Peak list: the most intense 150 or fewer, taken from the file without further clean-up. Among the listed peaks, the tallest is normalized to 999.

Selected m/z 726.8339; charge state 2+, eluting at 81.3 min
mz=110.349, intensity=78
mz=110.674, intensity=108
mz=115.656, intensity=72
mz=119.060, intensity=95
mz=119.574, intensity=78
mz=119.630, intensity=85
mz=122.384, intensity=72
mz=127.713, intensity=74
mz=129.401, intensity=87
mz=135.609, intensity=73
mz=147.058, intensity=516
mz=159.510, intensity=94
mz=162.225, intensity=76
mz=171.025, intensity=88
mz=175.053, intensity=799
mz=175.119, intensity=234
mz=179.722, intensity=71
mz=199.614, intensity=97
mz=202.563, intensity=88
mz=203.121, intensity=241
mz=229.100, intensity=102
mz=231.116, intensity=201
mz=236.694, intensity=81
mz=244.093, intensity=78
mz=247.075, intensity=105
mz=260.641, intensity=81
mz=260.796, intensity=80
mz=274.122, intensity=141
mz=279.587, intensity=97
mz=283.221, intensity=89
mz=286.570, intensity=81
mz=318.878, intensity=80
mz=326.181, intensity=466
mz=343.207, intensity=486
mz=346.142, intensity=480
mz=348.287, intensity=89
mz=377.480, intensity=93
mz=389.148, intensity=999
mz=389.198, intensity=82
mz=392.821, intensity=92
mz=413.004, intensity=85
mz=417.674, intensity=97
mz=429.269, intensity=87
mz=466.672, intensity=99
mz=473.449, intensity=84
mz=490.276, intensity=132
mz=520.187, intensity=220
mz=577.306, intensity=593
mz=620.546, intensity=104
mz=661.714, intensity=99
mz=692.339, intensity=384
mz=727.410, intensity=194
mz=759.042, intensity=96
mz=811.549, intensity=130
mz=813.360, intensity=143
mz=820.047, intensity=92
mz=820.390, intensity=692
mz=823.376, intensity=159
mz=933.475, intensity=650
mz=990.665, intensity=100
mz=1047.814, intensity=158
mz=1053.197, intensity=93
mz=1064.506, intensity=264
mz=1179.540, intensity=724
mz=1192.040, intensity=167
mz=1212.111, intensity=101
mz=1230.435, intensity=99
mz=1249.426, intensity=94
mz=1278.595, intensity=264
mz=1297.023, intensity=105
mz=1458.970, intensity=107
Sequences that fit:
1. [Carbamyl]-MVDMLQDSFPAR 0.99
Modifications: carbamylation on the N-terminus
Elemental formula: C61H97N17O20S2
Bonds covered: 10 of 11
Source protein: Retinaldehyde-binding protein 1 (RLBP1, P12271)
Taxon: Homo sapiens
Residues whose order the peaks leave open: P10-A11
Assignments: y1 = 175.12 | y3 = 343.21 | y4 = 490.28 | y5 = 577.31 | y6 = 692.34 | y7 = 820.39 | y8 = 933.48 | y9 = 1064.51 | y10 = 1179.54 | y11 = 1278.60 | b1 = 175.05 | b2 = 274.12 | b3 = 389.15 | b4 = 520.19 | y3-NH3 = 326.18 | a1 = 147.06 | internal QD = 244.09 | internal DM = 247.08 | internal VDM = 346.14

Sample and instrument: Taxonomy: Homo sapiens. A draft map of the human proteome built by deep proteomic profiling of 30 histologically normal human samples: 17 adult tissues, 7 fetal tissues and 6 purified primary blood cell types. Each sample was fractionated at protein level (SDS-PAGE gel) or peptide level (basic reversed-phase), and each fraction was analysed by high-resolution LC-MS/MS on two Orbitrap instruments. Sample details: clinical group: histologically normal; time: adult; material: retina; extract: basic reversed-phase peptide fractionation; method: basic reversed-phase fractionation, LTQ Orbitrap Elite; fraction: 19. The proteins underwent trypsin digestion. Fragmented using HCD.